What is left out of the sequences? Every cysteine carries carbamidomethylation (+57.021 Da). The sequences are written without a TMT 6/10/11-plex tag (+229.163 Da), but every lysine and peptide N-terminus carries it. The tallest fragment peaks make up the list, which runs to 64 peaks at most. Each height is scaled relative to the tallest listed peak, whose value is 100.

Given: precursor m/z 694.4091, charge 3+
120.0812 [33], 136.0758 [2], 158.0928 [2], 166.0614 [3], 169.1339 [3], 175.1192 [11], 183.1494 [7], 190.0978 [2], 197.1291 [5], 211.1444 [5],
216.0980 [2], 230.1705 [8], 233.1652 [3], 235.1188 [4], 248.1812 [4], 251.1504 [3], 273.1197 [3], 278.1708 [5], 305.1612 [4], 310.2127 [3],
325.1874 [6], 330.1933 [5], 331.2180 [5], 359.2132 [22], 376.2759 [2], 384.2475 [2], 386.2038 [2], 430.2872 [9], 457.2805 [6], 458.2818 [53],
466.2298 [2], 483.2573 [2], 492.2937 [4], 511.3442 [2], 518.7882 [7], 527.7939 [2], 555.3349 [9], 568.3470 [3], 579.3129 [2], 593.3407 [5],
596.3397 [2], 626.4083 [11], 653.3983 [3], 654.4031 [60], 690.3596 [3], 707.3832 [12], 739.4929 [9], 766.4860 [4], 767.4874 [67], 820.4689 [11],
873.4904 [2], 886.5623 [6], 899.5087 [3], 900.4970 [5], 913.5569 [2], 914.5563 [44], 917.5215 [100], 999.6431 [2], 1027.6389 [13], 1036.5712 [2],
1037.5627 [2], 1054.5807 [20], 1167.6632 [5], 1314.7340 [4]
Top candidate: EVPVIFIHPLNTGLFR (confidence 99%)
Elemental formula: C97[13C]4H158N23[15N]O23
Calculated monoisotopic mass: 2080.2036 Da
Error: +0.9 ppm
Backbone bonds with an ion: 13 of 15
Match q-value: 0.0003
Protein: Ral GTPase-activating protein subunit beta (RALGAPB, Q86X10)
Protein's organism: Homo sapiens
Neutral mass: 2080.205 Da
Order taken from the database: G13-F15
Peak identities: y8+ = 917.5215, b5+ = 767.4874, b4+ = 654.4031, b2+ = 458.2818, b6+ = 914.5563, F immonium = 120.0812, b1+ = 359.2132, y9+ = 1054.5807, b7+ = 1027.6389, y6+ = 707.3832, a4+ = 626.4083, y1+ = 175.1192, y7+ = 820.4689, b3+ = 555.3349, a5+ = 739.4929, a2+ = 430.2872, intact tag = 230.1705, internal PL-CO = 183.1494, y9-H2O++ = 518.7882, a6+ = 886.5623, internal PLN = 325.1874, internal PVIF = 457.2805, y10+ = 1167.6632, y8-NH3+ = 900.4970, internal PL = 211.1444, y5+ = 593.3407, internal VP = 197.1291, a1+ = 331.2180, y11+ = 1314.7340, y2-NH3+ = 305.1612, internal HP = 235.1188, y4+ = 492.2937, y6-NH3+ = 690.3596, internal PVI = 310.2127, y8-H2O+ = 899.5087, internal IH = 251.1504, internal VP-CO = 169.1339, internal NTG = 273.1197, internal NT = 216.0980, y9++ = 527.7939, internal PLNTG = 483.2573, y1-NH3+ = 158.0928, internal LNTG = 386.2038, internal PLNTGL = 596.3397, y9-NH3+ = 1037.5627, a7+ = 999.6431, y9-H2O+ = 1036.5712

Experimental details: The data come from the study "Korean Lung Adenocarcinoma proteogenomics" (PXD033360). Derived from Homo sapiens. Sample details: material: lung tissue; clinical group: never-smoker lung adenocarcinoma without EGFR or ALK alteration; extract: tryptic peptides, high-pH reversed-phase fraction, global proteome; fraction: 23. Proteolytic enzyme: trypsin. The instrument in this experiment was Q Exactive; ions were fragmented by HCD.